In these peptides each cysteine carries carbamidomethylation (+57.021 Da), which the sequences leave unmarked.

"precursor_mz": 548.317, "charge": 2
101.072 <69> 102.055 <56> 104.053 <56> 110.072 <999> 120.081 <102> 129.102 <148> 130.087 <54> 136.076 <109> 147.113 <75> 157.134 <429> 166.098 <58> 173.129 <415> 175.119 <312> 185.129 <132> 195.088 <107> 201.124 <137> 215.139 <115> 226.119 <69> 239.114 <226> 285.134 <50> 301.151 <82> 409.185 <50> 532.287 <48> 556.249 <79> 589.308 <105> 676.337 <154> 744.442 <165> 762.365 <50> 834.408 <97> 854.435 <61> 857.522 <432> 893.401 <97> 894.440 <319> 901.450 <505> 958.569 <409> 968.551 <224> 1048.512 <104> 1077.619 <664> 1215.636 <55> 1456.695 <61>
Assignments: 175.119 -> y1 | 744.442 -> y6 | 857.522 -> y7 | 958.569 -> y8 | 239.114 -> b2 | 101.072 -> immonium Q | 110.072 -> immonium H
Likeliest peptide: HTLQQSLLR (very high, 99%)
PTMs: none
Formula: C47H82N16O14
Calculated mass: 1094.6196 Da
Bond coverage: 4 of 8
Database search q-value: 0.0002
Source protein: V-type proton ATPase subunit a (Tb05.30H13.310, Q57VD3)
Protein positions: 249-257
Stretches of unproven order: Q4-L8

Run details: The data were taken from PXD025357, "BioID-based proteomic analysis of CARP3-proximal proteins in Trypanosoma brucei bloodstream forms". Sampled organism(s): Trypanosoma brucei. Sample conditions: material: cells; time: bloodstream form. Proteins were subjected to digestion with trypsin. Measured on Q Exactive. Multiply charged fragments may be listed at their singly charged m/z, since the data were charge-deconvoluted.